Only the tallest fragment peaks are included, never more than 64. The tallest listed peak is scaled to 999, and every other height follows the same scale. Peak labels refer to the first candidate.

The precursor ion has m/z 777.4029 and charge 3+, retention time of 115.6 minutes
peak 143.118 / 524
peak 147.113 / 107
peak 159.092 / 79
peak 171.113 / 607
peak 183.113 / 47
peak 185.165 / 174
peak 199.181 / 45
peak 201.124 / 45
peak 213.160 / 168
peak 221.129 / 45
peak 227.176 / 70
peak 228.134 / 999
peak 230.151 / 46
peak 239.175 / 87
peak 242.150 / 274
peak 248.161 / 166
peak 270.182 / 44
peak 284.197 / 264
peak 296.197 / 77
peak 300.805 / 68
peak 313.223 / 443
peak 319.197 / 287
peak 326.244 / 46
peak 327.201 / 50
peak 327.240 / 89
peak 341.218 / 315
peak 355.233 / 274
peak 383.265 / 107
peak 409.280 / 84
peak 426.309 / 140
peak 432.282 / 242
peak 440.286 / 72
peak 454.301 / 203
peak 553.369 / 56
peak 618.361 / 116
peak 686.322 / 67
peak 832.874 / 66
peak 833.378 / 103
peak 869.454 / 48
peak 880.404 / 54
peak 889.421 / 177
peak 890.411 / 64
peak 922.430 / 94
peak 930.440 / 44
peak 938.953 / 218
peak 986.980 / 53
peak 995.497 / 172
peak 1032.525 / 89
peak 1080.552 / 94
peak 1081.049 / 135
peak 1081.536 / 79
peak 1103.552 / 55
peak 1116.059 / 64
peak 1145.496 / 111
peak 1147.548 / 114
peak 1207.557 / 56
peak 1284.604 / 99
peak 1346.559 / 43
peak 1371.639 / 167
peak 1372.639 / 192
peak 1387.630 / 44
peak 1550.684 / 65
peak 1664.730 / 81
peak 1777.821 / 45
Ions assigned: no ion series assigned
Proposed peptides: unknown
Observed mass: 2329.187 Da

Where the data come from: The material is from Rattus norvegicus. Sample details: strain: Sprague-Dawley; material: liver; treatment: disulfiram; dose: 100 mg/kg body weight; medium: standard diet; time: 12 weeks. enzyme=trypsin. Measured on Q Exactive (HCD).